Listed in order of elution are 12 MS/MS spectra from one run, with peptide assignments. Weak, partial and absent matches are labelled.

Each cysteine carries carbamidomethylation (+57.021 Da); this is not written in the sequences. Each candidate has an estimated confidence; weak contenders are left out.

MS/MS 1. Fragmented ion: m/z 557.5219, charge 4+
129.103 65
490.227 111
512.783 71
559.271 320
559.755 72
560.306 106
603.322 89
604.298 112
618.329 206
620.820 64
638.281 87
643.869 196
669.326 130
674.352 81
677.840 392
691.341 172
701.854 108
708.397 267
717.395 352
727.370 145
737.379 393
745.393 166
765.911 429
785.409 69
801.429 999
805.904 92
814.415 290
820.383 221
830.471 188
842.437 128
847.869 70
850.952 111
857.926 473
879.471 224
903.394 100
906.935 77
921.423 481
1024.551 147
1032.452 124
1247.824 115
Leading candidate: ATAGDPSSSVNTDGHIVKGEER
Estimated probability: 90%
Chemical formula: C90H147N29O37
Share of listed intensity explained: 33%
Cleavages seen: 10 of 21
Protein: Putative ribosome biogenesis protein (TGRH88_012350, A0A7J6K9Y0)
Protein positions: 800-821
Species: Toxoplasma gondii
Fragment assignments: 490.227 [y4] | 512.783 [y9 2+] | 618.329 [y5] | 620.820 [y11 2+] | 669.326 [y12-NH3 2+] | 677.840 [y12 2+] | 717.395 [y6] | 727.370 [y13 2+] | 805.904 [y15-NH3 2+] | 814.415 [y15 2+] | 830.471 [y7] | 857.926 [y16 2+] | 1024.551 [y9]

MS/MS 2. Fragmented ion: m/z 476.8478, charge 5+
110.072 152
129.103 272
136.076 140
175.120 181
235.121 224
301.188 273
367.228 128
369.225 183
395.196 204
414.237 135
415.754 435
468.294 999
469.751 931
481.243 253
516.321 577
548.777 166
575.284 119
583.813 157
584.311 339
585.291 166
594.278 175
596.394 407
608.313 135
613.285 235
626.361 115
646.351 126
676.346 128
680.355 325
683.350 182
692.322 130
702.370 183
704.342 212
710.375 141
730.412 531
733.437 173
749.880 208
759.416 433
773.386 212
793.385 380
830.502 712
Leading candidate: SSPAASEPHLSASEAQPHKPPVR
Estimated probability: 90%
Chemical formula: C102H162N32O34
Share of listed intensity explained: 29%
Cleavages seen: 6 of 22
Protein: Non-specific serine/threonine protein kinase (BN1205_015350, B9Q562)
Protein positions: 242-264
Species: Toxoplasma gondii
Fragment assignments: 110.072 [imm. H] | 175.120 [y1] | 367.228 [y6 2+] | 415.754 [y7 2+] | 468.294 [y4] | 596.394 [y5] | 702.370 [y13 2+] | 830.502 [y7]

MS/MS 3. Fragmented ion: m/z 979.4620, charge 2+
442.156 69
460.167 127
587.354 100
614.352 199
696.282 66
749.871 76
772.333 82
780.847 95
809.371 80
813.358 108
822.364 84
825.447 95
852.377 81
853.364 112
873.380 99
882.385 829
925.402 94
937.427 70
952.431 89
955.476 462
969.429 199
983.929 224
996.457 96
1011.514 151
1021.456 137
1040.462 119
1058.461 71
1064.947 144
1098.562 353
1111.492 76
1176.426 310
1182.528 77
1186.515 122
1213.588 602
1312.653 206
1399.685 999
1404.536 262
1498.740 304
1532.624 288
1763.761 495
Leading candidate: SGDAEVSVDSGETHGVAAAAK
Estimated probability: 90%
Chemical formula: C79H128N24O34
Share of listed intensity explained: 37%
Cleavages seen: 8 of 20
Protein: Bacterial alpha-2-macroglobulin MG10 domain-containing protein (BN1205_038390, B9QNR2)
Protein positions: 1919-1939
Species: Toxoplasma gondii
Fragment assignments: 442.156 [b5-H2O] | 460.167 [b5] | 587.354 [y7] | 749.871 [y16 2+] | 825.447 [y9] | 1011.514 [y11] | 1098.562 [y12] | 1213.588 [y13] | 1312.653 [y14] | 1399.685 [y15] | 1498.740 [y16]

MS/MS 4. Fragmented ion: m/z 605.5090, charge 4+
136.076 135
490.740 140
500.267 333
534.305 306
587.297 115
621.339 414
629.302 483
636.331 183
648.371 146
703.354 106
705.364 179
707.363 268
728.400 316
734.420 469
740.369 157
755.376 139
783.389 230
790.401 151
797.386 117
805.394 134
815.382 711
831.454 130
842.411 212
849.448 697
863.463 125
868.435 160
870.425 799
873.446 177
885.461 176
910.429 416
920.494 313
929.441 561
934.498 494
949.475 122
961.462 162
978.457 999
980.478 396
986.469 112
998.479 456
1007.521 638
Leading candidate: ATSM(ox)DHGM(ox)QYSSIYWETSHR
Estimated probability: 60%
Fragment assignments: 136.076 [imm. Y] | 500.267 [y4] | 629.302 [y5] | 815.382 [y6] | 978.457 [y7]

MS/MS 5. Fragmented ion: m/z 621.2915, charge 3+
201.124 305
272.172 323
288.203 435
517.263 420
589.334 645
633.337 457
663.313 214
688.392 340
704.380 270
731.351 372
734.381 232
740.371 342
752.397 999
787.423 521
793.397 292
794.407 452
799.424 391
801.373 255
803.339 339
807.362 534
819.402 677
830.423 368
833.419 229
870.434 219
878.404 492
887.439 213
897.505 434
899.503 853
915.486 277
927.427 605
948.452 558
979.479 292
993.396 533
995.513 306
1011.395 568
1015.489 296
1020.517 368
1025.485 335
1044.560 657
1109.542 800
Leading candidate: DLEEEHGGSGVYSVDLR
Estimated probability: 90%
Chemical formula: C78H120N22O31
Share of listed intensity explained: 28%
Cleavages seen: 6 of 16
Protein: Nucleolar GTP-binding protein, putative (BN1205_073190, V4ZE30)
Protein positions: 420-436
Species: Toxoplasma gondii
Fragment assignments: 201.124 [a2] | 288.203 [y2] | 589.334 [y5] | 734.381 [y6-H2O] | 752.397 [y6] | 993.396 [b10-H2O] | 995.513 [y9] | 1011.395 [b10] | 1109.542 [y11]

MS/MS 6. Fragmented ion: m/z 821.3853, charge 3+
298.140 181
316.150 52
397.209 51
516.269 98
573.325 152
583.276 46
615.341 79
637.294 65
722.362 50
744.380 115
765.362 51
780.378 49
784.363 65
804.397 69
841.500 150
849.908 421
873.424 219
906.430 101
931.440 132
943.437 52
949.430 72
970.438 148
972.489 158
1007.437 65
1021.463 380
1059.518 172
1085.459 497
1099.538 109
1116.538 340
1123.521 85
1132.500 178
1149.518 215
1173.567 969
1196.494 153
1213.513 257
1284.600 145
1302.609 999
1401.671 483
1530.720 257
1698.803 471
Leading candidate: TAEADLYPAEVEGGSVEEVHGFR
Estimated probability: 90%
Chemical formula: C107H160N28O39
Share of listed intensity explained: 65%
Cleavages seen: 13 of 22
Fragment assignments: 298.140 [int PAE] | 316.150 [int SVE] | 397.209 [int PAEV] | 516.269 [y4] | 583.276 [b6-H2O] | 615.341 [y5] | 744.380 [y6] | 849.908 [y16 2+] | 873.424 [y7] | 931.440 [y17 2+] | 972.489 [y8] | 1059.518 [y9] | 1116.538 [y10] | 1173.567 [y11] | 1284.600 [y12-H2O] | 1302.609 [y12] | 1401.671 [y13] | 1530.720 [y14] | 1698.803 [y16]

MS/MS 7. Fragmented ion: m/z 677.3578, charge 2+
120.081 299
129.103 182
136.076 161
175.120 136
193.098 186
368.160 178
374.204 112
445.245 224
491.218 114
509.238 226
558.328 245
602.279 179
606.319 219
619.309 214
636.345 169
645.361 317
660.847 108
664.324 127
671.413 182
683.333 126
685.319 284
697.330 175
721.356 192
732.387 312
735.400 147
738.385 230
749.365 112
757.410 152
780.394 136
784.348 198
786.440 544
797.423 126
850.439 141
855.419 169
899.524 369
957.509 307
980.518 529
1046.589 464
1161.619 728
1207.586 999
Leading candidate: KDFLDIIASGM(ox)K
Estimated probability: 90%
Chemical formula: C60H100N14O19S
Share of listed intensity explained: 33%
Cleavages seen: 5 of 11
Protein: Triosephosphate isomerase (BN1205_066900, B9PMJ9)
Protein positions: 239-250
Species: Toxoplasma gondii
Fragment assignments: 120.081 [imm. F] | 129.103 [y1-H2O] | 374.204 [y4-CH4SO] | 509.238 [y5] | 602.279 [b5-NH3] | 619.309 [b5] | 732.387 [b6] | 735.400 [y7] | 850.439 [y8] | 1046.589 [y10-CH4SO] | 1207.586 [b11]

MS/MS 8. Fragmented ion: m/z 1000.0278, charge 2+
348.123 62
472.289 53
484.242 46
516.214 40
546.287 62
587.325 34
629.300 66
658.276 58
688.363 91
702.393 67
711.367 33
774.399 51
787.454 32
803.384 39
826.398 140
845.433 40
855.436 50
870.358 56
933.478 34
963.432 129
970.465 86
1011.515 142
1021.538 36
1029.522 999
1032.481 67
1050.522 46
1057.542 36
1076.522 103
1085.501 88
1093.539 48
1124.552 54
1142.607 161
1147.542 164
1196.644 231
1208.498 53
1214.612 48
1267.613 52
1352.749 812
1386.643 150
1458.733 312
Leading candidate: SVMTDLPIIPSAEVNLDGK
Estimated probability: 90%
Chemical formula: C87H147N21O30S
Share of listed intensity explained: 51%
Cleavages seen: 6 of 18
Protein: Probable ATP-dependent 6-phosphofructokinase (BN1205_090400, B6KFH7)
Protein positions: 1242-1260
Species: Toxoplasma gondii
Fragment assignments: 348.123 [int MTD] | 484.242 [int PSAEV] | 516.214 [b5-H2O] | 546.287 [y5] | 629.300 [b6-H2O] | 774.399 [y7] | 845.433 [y8] | 1011.515 [y10-H2O] | 1029.522 [y10] | 1142.607 [y11] | 1352.749 [y13]

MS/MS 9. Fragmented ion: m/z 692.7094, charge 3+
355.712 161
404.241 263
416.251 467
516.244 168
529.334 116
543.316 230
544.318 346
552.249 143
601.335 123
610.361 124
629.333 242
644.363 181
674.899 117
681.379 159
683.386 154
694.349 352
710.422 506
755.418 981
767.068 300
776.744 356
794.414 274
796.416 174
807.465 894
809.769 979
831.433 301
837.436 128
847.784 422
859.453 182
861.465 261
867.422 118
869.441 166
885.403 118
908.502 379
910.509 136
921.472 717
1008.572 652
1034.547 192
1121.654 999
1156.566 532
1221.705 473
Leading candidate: TISALHVDFDGLPPEVIPR
Estimated probability: 60%
Fragment assignments: 355.712 [y6 2+] | 404.241 [y7 2+] | 710.422 [y6] | 807.465 [y7] | 837.436 [b8] | 1156.566 [b11]

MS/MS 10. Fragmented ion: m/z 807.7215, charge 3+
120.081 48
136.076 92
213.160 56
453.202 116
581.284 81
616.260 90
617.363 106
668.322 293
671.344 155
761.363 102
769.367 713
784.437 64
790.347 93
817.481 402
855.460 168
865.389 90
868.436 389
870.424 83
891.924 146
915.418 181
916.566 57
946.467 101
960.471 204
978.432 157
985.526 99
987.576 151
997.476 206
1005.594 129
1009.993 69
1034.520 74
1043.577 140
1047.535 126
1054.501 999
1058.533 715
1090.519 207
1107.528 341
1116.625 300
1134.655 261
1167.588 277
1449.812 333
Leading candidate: YIFTNPPEEYLGEVTSFCVR
Estimated probability: 90%
Chemical formula: C111H161N25O34S
Share of listed intensity explained: 41%
Cleavages seen: 8 of 19
Fragment assignments: 120.081 [imm. F] | 136.076 [imm. Y] | 453.202 [int PPEE] | 581.284 [y4] | 616.260 [int PPEEY] | 668.322 [y5] | 769.367 [y6] | 868.436 [y7] | 891.924 [y15 2+] | 997.476 [y8] | 1054.501 [y9] | 1167.588 [y10]

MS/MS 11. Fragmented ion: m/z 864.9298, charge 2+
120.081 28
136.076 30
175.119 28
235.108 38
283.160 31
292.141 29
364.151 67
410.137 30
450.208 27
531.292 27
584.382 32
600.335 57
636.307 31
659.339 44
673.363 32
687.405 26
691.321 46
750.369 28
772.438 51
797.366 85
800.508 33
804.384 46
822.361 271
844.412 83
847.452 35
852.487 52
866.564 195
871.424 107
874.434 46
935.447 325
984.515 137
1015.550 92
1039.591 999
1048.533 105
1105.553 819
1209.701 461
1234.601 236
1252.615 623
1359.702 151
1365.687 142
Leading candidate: YAELFGLIMCEQVR
Estimated probability: 99%
Chemical formula: C77H121N19O22S2
Share of listed intensity explained: 46%
Cleavages seen: 10 of 13
Fragment assignments: 120.081 [imm. F] | 136.076 [imm. Y] | 175.119 [y1] | 235.108 [b2] | 364.151 [b3] | 531.292 [y4] | 691.321 [y5] | 822.361 [y6] | 935.447 [y7] | 1048.533 [y8] | 1105.553 [y9] | 1234.601 [y10-H2O] | 1252.615 [y10]

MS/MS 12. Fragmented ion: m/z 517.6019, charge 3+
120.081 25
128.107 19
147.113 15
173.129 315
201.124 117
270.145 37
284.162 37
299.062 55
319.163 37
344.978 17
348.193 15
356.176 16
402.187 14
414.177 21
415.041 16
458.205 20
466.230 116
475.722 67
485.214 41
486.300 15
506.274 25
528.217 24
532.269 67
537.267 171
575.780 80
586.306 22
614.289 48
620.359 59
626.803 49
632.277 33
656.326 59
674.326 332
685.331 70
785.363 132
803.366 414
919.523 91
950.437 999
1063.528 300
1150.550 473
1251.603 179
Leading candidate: SLVTSLFEHAFGDK
Estimated probability: 99%
Chemical formula: C71H107N17O22
Share of listed intensity explained: 85%
Cleavages seen: 11 of 13
Protein: HEAT repeat-containing protein 1 (BN1205_095120, B6KAG9)
Protein positions: 3637-3650
Species: Toxoplasma gondii
Fragment assignments: 120.081 [imm. F] | 147.113 [y1] | 173.129 [a2] | 201.124 [b2] | 319.163 [y3] | 348.193 [int SLF] | 402.187 [y7 2+] | 414.177 [int FEH] | 466.230 [y4] | 475.722 [y8 2+] | 485.214 [int FEHA] | 532.269 [y9 2+] | 537.267 [y5] | 575.780 [y10 2+] | 674.326 [y6] | 785.363 [y7-H2O] | 803.366 [y7] | 950.437 [y8] | 1063.528 [y9] | 1150.550 [y10] | 1251.603 [y11]

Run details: Species in the dataset: Homo sapiens and Toxoplasma gondii RH. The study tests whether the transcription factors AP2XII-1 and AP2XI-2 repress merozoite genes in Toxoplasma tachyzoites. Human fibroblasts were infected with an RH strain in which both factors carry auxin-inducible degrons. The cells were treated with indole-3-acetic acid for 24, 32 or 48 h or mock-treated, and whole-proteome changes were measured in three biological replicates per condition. Sample conditions: strain: RH AP2XII-1 mAID / AP2XI-2 mAID; material: infected human foreskin fibroblast cells; genotype: AP2XII-1 and AP2XI-2 conditional double knockdown (auxin-inducible degron); treatment: indole-3-acetic acid (AP2 depletion); time: 48 h; medium: DMEM with 10% fetal bovine serum. Cleaved with trypsin. The peptides were measured on Q Exactive HF.